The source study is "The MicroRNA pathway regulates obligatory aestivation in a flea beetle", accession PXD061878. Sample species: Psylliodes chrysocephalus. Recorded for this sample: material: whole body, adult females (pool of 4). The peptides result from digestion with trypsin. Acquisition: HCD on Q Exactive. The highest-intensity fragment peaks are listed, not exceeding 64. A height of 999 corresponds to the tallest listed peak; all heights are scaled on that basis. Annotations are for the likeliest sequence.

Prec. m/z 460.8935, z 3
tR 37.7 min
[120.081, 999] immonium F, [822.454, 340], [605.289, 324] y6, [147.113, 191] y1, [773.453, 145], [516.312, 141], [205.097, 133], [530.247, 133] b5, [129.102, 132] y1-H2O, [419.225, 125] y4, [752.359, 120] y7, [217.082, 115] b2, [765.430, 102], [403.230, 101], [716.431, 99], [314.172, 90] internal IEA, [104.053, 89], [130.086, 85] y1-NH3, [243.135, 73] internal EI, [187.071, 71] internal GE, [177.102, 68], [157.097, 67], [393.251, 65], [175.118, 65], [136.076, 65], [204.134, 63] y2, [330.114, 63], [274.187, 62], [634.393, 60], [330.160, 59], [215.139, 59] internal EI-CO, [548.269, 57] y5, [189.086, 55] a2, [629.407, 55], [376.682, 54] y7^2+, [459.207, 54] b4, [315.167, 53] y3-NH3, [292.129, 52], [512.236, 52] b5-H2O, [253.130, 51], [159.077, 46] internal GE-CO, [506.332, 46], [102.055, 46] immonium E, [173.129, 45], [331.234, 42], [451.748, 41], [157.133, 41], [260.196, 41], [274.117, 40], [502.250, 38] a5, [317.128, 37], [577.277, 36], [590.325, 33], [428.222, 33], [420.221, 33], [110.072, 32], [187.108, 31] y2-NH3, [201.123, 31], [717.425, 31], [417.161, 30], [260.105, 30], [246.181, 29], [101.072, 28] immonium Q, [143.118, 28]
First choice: SEIEAVFGESQGK - almost certain, 99%
Theoretical neutral mass: 1379.6569 Da; Precursor mass error: +1.3 ppm; Explained intensity: 55%; Protein: Vitellogenin (PSYICH_LOCUS4159, A0A9P0GA57); Order not shown by the fragments: S1-E2, I3-E4, S10-Q11
Apparently also in the isolation window: FGSLIEVR, 2+, precursor 460.76. Ions: 175.12 y1; 205.10 b2; 274.19 y2; 292.13 b3; 403.23 y3; 516.31 y4; 716.43 y6; 773.45 y7